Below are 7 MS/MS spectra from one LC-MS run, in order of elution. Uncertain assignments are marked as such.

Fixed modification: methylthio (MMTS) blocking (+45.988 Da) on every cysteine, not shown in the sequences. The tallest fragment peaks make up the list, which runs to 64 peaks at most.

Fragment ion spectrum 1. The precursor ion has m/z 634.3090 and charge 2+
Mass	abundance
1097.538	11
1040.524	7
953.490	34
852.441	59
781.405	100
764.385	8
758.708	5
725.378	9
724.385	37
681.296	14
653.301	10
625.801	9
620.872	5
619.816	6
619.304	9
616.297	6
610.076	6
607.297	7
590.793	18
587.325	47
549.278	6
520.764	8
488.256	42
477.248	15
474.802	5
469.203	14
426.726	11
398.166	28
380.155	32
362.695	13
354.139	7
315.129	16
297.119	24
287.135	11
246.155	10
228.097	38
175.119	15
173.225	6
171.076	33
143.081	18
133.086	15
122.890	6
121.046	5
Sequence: [Delta:H(2)C(2)]-SGGSTAGHVNQAR (0.85); else anything else (0.15)
Error: -2.4 ppm
Fragment ions:
* 175.119 = y1 +R
* 246.155 = y2 +A
* 488.256 = y4 +NQ
* 587.325 = y5 +V
* 724.385 = y6 +H
* 362.695 = y6^2
* 781.405 = y7 +G
* 852.441 = y8 +A
* 426.726 = y8^2
* 953.490 = y9 +T
* 477.248 = y9^2
* 1040.524 = y10 +S
* 520.764 = y10^2
* 1097.538 = y11 +G
* 549.278 = y11^2
* 171.076 = b2 +[Delta:H(2)C(2)]-SG
* 228.097 = b3 +G
* 315.129 = b4 +S
* 681.296 = b8
* 764.385 = y7-NH3
* 297.119 = b4-H2O
* 398.166 = b5-H2O
* 469.203 = b6-H2O
* 143.081 = a2
* 287.135 = a4
* 653.301 = a8
* 625.801 = precursor-NH3^2

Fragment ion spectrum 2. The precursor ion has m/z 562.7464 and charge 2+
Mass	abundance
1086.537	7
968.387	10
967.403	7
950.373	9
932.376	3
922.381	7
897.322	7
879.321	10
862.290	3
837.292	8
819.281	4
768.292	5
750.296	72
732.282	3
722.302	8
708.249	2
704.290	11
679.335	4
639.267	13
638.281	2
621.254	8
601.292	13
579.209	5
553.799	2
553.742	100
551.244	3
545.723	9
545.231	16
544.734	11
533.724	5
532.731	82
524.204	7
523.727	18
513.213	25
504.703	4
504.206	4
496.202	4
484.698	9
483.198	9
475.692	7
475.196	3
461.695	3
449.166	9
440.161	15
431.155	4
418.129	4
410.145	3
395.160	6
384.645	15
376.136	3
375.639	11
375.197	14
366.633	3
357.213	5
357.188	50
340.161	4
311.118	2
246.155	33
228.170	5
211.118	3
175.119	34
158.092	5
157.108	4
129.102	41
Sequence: VKEEPEEAR, carrying a calcium ion in place of two protons (+37.947 Da) at an undetermined site (0.90)
Fragment ions:
* 175.119 = y1 +R
* 246.155 = y2 +A
* 375.197 = y3 +E
* 601.292 = y5 +PE
* 384.645 = y6^2 +E[Cation:Ca]
* 897.322 = y7 +E
* 449.166 = y7^2
* 513.213 = y8^2 +K
* 228.170 = b2 +VK
* 357.213 = b3 +E
* 524.204 = b4 +E[Cation:Ca]
* 621.254 = b5 +P
* 750.296 = b6 +E
* 950.373 = b8 +EA
* 475.692 = b8^2
* 157.108 = y1-H2O
* 158.092 = y1-NH3
* 357.188 = y3-H2O
* 375.639 = y6-H2O^2
* 376.136 = y6-NH3^2
* 879.321 = y7-H2O
* 440.161 = y7-H2O^2
* 504.206 = y8-H2O^2
* 504.703 = y8-NH3^2
* 732.282 = b6-H2O
* 722.302 = a6
* 922.381 = a8
* 553.742 = precursor-H2O^2

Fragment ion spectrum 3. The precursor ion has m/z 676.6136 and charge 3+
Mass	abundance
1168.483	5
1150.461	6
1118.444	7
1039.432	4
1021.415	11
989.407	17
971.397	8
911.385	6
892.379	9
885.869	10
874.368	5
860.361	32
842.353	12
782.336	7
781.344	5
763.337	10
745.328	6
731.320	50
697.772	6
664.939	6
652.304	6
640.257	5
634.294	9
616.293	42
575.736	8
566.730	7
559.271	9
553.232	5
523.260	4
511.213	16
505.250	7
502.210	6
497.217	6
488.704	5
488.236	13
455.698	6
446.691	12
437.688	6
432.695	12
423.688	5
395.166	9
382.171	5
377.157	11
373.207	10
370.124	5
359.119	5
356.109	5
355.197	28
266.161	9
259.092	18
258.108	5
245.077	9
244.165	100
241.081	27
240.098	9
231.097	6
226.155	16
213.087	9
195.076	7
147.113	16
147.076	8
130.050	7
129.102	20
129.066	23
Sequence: EQHKEEEEEEN[Deamidated]GADEPK (0.99)
Error: -2.5 ppm
Fragment ions:
* 147.113 = y1 +K
* 244.165 = y2 +P
* 373.207 = y3 +E
* 488.236 = y4 +D
* 559.271 = y5 +A
* 616.293 = y6 +G
* 731.320 = y7 +N[Deamidated]
* 860.361 = y8 +E
* 989.407 = y9 +E
* 1118.444 = y10 +E
* 885.869 = y15^2
* 258.108 = b2 +EQ
* 395.166 = b3 +H
* 523.260 = b4 +K
* 652.304 = b5 +E
* 781.344 = b6 +E
* 455.698 = b7^2 +E
* 1039.432 = b8 +E
* 1168.483 = b9 +E
* 129.102 = y1-H2O
* 226.155 = y2-H2O
* 355.197 = y3-H2O
* 842.353 = y8-H2O
* 971.397 = y9-H2O
* 240.098 = b2-H2O
* 241.081 = b2-NH3
* 377.157 = b3-H2O
* 505.250 = b4-H2O
* 634.294 = b5-H2O
* 763.337 = b6-H2O
* 382.171 = b6-H2O^2
* 892.379 = b7-H2O
* 446.691 = b7-H2O^2
* 1021.415 = b8-H2O
* 511.213 = b8-H2O^2
* 1150.461 = b9-H2O
* 575.736 = b9-H2O^2
* 640.257 = b10-H2O^2
* 697.772 = b11-H2O^2
* 129.066 = GA internal
* 231.097 = EE-CO internal
* 245.077 = EN[Deamidated] internal
* 259.092 = EE internal
* 266.161 = HK internal
* 359.119 = N[Deamidated]GAD internal

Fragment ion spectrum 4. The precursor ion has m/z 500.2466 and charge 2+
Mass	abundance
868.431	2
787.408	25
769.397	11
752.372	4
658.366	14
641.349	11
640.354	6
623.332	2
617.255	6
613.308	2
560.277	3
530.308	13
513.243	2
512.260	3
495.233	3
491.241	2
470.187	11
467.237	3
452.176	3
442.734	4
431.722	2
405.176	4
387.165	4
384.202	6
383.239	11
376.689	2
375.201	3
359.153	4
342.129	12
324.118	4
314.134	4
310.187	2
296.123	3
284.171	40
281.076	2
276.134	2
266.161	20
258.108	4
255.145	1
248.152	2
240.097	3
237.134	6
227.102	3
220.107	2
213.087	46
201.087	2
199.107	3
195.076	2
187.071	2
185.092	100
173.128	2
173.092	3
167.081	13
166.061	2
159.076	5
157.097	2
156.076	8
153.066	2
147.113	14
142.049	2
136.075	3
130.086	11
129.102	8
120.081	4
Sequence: [Delta:H(2)C(2)]-DAEQFVHK (0.75); else anything else (0.25)
Fragment ions:
* 147.113 = y1 +K
* 284.171 = y2 +H
* 383.239 = y3 +V
* 530.308 = y4 +F
* 658.366 = y5 +Q
* 787.408 = y6 +E
* 142.049 = b1 +[Delta:H(2)C(2)]-D
* 213.087 = b2 +A
* 342.129 = b3 +E
* 470.187 = b4 +Q
* 617.255 = b5 +F
* 129.102 = y1-H2O
* 130.086 = y1-NH3
* 266.161 = y2-H2O
* 769.397 = y6-H2O
* 195.076 = b2-H2O
* 324.118 = b3-H2O
* 452.176 = b4-H2O
* 185.092 = a2
* 314.134 = a3
* 491.241 = precursor-H2O^2
* 173.092 = AE-CO internal
* 201.087 = AE internal
* 237.134 = VH internal
* 240.097 = EQ-H2O internal
* 258.108 = EQ internal
* 276.134 = QF internal
* 375.201 = QFV internal
* 384.202 = FVH internal
* 387.165 = EQF-H2O internal
* 405.176 = EQF internal
* 512.260 = QFVH internal
* 120.081 = Imm-F

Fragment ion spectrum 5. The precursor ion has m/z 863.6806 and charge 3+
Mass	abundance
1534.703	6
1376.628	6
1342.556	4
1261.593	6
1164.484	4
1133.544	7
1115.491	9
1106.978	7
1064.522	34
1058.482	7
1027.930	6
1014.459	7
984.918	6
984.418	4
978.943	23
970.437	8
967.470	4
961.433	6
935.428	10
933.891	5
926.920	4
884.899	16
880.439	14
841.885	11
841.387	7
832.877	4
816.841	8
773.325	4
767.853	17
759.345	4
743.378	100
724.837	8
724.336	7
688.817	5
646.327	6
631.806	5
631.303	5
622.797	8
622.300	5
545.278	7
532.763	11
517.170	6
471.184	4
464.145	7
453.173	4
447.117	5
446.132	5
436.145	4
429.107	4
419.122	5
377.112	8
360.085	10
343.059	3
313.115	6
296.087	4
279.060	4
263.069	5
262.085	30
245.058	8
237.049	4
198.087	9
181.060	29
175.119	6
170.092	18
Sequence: NM[Oxidation]DSASTSFSADQS[Phospho]PSHPTGNQAR (0.98)
Error: -1.4 ppm
Fragment ions:
* 175.119 = y1 +R
* 545.278 = y5
* 646.327 = y6 +T
* 743.378 = y7 +P
* 880.439 = y8 +H
* 967.470 = y9 +S
* 1064.522 = y10 +P
* 532.763 = y10^2
* 773.325 = y14^2
* 816.841 = y15^2 +S
* 933.891 = y17^2 +SF
* 984.418 = y18^2 +T
* 1027.930 = y19^2 +S
* 1164.484 = y22^2 +DSA
* 262.085 = b2 +NM[Oxidation]
* 377.112 = b3 +D
* 464.145 = b4 +S
* 1133.544 = y11-H3PO4
* 1261.593 = y12-H3PO4
* 1342.556 = y12-NH3
* 631.303 = y12-H3PO4^2
* 1376.628 = y13-H3PO4
* 688.817 = y13-H3PO4^2
* 724.336 = y14-H3PO4^2
* 1534.703 = y15-H3PO4
* 767.853 = y15-H3PO4^2
* 841.387 = y16-H3PO4^2
* 884.899 = y17-H3PO4^2
* 935.428 = y18-H3PO4^2
* 978.943 = y19-H3PO4^2
* 1014.459 = y20-H3PO4^2
* 1115.491 = y22-H3PO4^2
* 198.087 = b2-CH4SO
* 245.058 = b2-NH3
* 313.115 = b3-CH4SO
* 360.085 = b3-NH3
* 446.132 = b4-H2O
* 447.117 = b4-NH3
* 471.184 = b5-CH4SO
* 517.170 = b5-H2O
* 263.069 = M[Oxidation]D internal
* 631.806 = y12-H3PO4^2 iso1
* 724.837 = y14-H3PO4^2 iso1
* 841.885 = y16-H3PO4^2 iso1
* 984.918 = y18^2 iso1

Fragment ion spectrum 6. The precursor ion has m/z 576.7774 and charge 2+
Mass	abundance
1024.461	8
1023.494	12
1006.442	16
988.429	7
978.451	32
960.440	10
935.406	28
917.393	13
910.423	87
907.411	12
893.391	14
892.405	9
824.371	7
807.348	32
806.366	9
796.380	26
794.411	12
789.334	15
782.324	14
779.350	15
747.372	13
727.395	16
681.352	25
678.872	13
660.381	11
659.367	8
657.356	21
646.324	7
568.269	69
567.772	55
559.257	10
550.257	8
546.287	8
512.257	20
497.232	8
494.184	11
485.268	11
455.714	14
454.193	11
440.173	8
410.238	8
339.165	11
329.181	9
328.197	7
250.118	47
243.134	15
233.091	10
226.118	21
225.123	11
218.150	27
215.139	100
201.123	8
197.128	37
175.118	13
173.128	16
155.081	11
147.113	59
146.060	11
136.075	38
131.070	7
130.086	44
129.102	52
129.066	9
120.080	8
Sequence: ELNDIAEQAK, carrying a sodium ion in place of a proton (+21.982 Da) at an undetermined site (0.90)
Fragment ions:
* 147.113 = y1 +K
* 218.150 = y2 +A
* 546.287 = y5 +AEQ
* 659.367 = y6 +I
* 796.380 = y7 +D[Cation:Na]
* 910.423 = y8 +N
* 455.714 = y8^2
* 512.257 = y9^2 +L
* 243.134 = b2 +EL
* 494.184 = b4 +ND[Cation:Na]
* 807.348 = b7 +IAE
* 935.406 = b8 +Q
* 1006.442 = b9 +A
* 129.102 = y1-H2O
* 130.086 = y1-NH3
* 201.123 = y2-NH3
* 328.197 = y3-H2O
* 779.350 = y7-NH3
* 892.405 = y8-H2O
* 893.391 = y8-NH3
* 225.123 = b2-H2O
* 339.165 = b3-H2O
* 789.334 = b7-H2O
* 917.393 = b8-H2O
* 988.429 = b9-H2O
* 215.139 = a2
* 329.181 = a3
* 907.411 = a8
* 978.451 = a9
* 567.772 = precursor-H2O^2
* 568.269 = precursor-NH3^2

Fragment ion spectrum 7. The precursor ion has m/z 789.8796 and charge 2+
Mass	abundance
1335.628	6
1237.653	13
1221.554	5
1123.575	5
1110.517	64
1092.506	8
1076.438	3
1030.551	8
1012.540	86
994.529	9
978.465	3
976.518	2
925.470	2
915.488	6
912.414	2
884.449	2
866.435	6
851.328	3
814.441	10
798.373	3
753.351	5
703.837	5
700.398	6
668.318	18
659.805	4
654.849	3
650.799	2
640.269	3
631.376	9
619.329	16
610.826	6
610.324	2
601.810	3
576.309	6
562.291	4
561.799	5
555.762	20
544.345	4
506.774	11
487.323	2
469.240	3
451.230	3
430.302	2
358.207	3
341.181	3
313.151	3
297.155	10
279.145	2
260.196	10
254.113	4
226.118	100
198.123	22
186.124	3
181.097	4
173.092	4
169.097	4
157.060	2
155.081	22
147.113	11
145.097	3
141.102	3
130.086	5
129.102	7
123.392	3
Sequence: ATAPQPTNS[Phospho]SGGGILK (0.95)
Error: -0.3 ppm
Fragment ions:
* 147.113 = y1 +K
* 260.196 = y2 +L
* 430.302 = y4 +GI
* 487.323 = y5 +G
* 544.345 = y6 +G
* 631.376 = y7 +S
* 798.373 = y8 +S[Phospho]
* 912.414 = y9 +N
* 1110.517 = y11 +PT
* 555.762 = y11^2
* 1335.628 = y13 +PQ
* 668.318 = y13^2
* 703.837 = y14^2 +A
* 173.092 = b2 +AT
* 341.181 = b4 +AP
* 469.240 = b5 +Q
* 129.102 = y1-H2O
* 130.086 = y1-NH3
* 700.398 = y8-H3PO4
* 814.441 = y9-H3PO4
* 915.488 = y10-H3PO4
* 1012.540 = y11-H3PO4
* 1092.506 = y11-H2O
* 506.774 = y11-H3PO4^2
* 1221.554 = y12-NH3
* 1237.653 = y13-H3PO4
* 619.329 = y13-H3PO4^2
* 659.805 = y13-NH3^2
* 654.849 = y14-H3PO4^2
* 155.081 = b2-H2O
* 226.118 = b3-H2O
* 451.230 = b5-H2O
* 145.097 = a2
* 141.102 = AP-CO internal
* 169.097 = AP internal
* 297.155 = APQ internal
* 313.151 = PTN internal

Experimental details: Sample: Marchantia polymorpha. Cleaved with trypsin. Tandem mass spectra were obtained on Orbitrap Exploris 480 by means of HCD fragmentation.